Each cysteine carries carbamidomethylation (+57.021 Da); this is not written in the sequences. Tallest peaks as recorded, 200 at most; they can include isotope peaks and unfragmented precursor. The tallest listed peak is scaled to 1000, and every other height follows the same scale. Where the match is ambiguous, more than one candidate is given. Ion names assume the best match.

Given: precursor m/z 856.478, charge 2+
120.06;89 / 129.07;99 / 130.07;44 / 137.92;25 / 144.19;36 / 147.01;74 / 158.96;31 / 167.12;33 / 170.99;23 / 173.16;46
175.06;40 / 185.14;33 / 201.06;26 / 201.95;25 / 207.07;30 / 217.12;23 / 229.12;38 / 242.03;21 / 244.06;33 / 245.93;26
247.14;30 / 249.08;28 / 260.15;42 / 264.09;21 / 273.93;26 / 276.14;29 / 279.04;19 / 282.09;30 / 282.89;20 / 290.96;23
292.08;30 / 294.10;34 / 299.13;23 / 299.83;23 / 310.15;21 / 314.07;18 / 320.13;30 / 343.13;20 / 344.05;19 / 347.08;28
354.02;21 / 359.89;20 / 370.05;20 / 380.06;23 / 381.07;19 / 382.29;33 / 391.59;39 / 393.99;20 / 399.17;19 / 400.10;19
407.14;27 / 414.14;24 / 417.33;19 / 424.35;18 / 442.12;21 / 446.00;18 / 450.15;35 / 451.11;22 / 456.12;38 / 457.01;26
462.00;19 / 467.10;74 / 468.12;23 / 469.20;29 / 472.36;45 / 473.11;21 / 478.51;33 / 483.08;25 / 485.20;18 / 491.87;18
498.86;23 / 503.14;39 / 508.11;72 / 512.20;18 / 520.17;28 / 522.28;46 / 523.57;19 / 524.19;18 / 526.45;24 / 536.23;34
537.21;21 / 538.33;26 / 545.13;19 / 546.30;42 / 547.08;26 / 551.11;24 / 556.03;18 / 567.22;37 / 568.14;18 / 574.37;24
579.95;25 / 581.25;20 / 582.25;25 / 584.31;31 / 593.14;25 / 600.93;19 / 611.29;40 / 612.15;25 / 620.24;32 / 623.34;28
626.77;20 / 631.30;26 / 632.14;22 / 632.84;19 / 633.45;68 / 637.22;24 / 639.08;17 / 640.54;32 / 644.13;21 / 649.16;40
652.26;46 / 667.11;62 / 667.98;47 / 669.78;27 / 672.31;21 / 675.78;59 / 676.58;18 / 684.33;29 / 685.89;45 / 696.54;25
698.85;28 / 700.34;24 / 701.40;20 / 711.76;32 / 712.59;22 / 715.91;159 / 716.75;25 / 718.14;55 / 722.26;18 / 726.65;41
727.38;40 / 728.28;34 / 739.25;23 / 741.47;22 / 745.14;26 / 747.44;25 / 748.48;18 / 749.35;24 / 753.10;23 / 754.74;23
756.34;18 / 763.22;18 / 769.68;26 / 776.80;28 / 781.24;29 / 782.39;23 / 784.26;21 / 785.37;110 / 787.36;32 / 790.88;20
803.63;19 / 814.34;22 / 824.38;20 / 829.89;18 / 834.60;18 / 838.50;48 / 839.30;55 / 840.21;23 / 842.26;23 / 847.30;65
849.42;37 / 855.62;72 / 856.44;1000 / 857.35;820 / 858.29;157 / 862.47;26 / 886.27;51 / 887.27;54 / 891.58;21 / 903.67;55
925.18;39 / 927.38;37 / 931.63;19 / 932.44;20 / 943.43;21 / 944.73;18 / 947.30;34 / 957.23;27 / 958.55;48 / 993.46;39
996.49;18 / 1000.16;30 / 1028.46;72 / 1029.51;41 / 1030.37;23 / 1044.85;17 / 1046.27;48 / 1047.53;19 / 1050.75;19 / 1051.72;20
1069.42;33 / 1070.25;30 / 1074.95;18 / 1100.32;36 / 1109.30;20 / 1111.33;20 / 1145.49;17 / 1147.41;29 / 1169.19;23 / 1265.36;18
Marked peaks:
147.01: y1 +K
260.15: y2 +L
785.37: y7
886.27: y8 +T
1028.46: y10 +AA
229.12: b2 +EV
684.33: b6
927.38: b9 +AAT
129.07: y1-H2O
567.22: b5-H2O
201.06: a2
314.07: a3
847.30: parent-H2O^2
1029.51: y10 13C
Match: EVIKDVAATPPTETLK
Match confidence: 99%
Modified residues: none
Monoisotopic mass: 1710.9404 Da
Explained intensity: 9%
Cleavages seen: 6 of 15
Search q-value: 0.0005
Neutral mass: 1710.941 Da
Residues the ladder does not order: E1-V2, I3-V6, P10-T14

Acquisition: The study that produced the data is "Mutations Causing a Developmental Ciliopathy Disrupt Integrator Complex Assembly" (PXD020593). Organisms in this study: Drosophila melanogaster and Homo sapiens. The sample: strain: S2. Proteins were cut into peptides with trypsin. Which instrument? Orbitrap Fusion. Fragment tolerance: 0.5 m/z.